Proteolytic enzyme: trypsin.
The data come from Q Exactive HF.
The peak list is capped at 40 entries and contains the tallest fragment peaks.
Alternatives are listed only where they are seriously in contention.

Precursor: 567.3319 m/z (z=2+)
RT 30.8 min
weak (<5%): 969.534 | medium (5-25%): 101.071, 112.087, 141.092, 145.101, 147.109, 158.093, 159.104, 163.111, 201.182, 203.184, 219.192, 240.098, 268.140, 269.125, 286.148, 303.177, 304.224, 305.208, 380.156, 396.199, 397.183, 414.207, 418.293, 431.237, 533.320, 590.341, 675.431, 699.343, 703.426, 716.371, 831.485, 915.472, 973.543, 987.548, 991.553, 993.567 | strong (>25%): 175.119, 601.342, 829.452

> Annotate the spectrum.
601.342 = y5; 175.119 = y1; 590.341 = b3; 716.371 = y6; 533.320 = b2; 101.071 = Imm-Q; 418.293 = b1; 286.148 = y2-NH3; 158.093 = y1-NH3; 703.426 = b4; 675.431 = a4; 414.207 = y3-NH3; 112.087 = Imm-R-NH3; 699.343 = y6-NH3; 303.177 = y2; 431.237 = y3; 831.485 = b5

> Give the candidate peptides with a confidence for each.
[+304.2054]-LDGLQQR
Posterior probability: 99%
Close rivals: n/a

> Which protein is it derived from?
Protein Niban 2 (A0A8C2R2X5), residues 528 to 534 (not unique: other genes encoding it, 5).

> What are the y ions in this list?
y1, y2, y3, y5 and y6.